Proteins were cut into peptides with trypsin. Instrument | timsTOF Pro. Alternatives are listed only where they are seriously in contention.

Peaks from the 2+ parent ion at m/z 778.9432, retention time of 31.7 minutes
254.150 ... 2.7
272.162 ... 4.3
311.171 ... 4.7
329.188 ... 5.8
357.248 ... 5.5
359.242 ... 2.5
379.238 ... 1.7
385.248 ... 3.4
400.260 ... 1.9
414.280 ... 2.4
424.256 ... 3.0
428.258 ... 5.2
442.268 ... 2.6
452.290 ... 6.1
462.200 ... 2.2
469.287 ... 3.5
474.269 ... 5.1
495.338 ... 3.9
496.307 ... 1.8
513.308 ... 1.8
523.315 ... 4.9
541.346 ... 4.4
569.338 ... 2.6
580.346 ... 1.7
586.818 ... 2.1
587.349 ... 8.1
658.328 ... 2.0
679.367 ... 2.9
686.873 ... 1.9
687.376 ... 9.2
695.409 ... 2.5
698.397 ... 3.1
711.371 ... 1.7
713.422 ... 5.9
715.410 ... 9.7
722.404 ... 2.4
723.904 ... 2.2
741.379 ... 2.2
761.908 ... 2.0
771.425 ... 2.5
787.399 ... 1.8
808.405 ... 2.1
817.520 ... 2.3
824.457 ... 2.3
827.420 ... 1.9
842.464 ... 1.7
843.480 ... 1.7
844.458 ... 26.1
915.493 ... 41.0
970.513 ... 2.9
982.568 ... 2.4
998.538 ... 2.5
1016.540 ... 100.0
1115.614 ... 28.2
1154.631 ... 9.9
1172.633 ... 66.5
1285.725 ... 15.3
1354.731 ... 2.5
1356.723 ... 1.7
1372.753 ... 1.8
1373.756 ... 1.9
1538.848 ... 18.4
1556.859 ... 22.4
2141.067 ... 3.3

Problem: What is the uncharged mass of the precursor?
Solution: Mass (neutral) 1555.872 Da, computed as (m/z − 1.00728) × 2.

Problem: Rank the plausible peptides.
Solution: LASIGVTAEQLDAIR
Estimated confidence: 0.99

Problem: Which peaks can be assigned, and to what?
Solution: 254.150 is b3-H2O | 272.162 is b3 | 359.242 is y3 | 385.248 is b4 | 424.256 is b5-H2O | 442.268 is b5 | 474.269 is y4 | 569.338 is y5-H2O | 586.818 is y11^2 | 587.349 is y5 | 686.873 is y13^2 | 695.409 is b8-H2O | 698.397 is y6-NH3 | 713.422 is b8 | 715.410 is y6 | 722.404 is y14^2 | 824.457 is b9-H2O | 827.420 is y7-NH3 | 842.464 is b9 | 844.458 is y7 | 915.493 is y8 | 970.513 is b10 | 998.538 is y9-H2O | 1016.540 is y9 | 1115.614 is y10 | 1154.631 is y11-H2O | 1172.633 is y11 | 1285.725 is y12 | 1354.731 is y13-H2O | 1372.753 is y13 | 1373.756 is y13 M+1

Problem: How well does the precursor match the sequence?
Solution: Using the theoretical m/z of 778.9358, one obtains an error of +9.5 ppm.

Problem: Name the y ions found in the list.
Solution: y3, y4, y5, y6, y7, y8, y9, y10, y11, y12, y13 and y14.

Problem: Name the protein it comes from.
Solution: Xaa-Pro dipeptidyl-peptidase C-terminal domain-containing protein (AM588_10001693, A0A0W8CVK5), residues 322 to 336; it is shared, with other genes numbering 3.